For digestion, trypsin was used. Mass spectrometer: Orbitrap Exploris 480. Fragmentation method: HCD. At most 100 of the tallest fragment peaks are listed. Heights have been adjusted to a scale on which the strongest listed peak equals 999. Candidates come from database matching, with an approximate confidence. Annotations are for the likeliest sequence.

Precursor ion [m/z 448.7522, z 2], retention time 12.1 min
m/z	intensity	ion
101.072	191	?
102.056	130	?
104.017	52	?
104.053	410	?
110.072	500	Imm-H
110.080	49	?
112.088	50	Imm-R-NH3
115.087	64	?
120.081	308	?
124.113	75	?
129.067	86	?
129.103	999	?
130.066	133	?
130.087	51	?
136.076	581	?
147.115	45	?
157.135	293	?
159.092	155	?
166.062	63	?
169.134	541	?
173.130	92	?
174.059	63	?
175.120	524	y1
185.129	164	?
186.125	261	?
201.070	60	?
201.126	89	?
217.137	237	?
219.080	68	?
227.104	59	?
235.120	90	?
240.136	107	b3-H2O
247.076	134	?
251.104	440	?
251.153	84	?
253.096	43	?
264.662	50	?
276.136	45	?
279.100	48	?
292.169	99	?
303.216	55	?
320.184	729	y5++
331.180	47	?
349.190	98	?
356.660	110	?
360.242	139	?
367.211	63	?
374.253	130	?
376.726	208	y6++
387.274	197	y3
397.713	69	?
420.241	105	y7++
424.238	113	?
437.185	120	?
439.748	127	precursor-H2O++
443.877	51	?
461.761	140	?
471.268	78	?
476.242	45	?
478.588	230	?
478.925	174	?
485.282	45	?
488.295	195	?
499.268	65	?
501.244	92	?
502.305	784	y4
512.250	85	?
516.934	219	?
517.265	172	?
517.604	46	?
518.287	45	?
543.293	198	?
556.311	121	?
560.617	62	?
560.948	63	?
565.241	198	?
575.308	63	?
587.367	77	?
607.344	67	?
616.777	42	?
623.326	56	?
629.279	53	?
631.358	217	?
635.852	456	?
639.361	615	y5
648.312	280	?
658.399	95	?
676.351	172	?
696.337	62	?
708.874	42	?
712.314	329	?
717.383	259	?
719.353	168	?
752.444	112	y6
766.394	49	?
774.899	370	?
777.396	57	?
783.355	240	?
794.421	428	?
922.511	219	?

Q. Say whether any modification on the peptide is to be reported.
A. No.

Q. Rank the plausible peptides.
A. GSLHDLVR
Probability correct: 0.99
Likely co-fragmented peptide: GAEHPHLAQKPEVWAVQGKR, charge 5, m/z 448.45; its peaks: 129.067 -> b2, 303.216 -> y2, 488.295 -> y4, 587.367 -> y5, 629.279 -> b6, 658.399 -> y6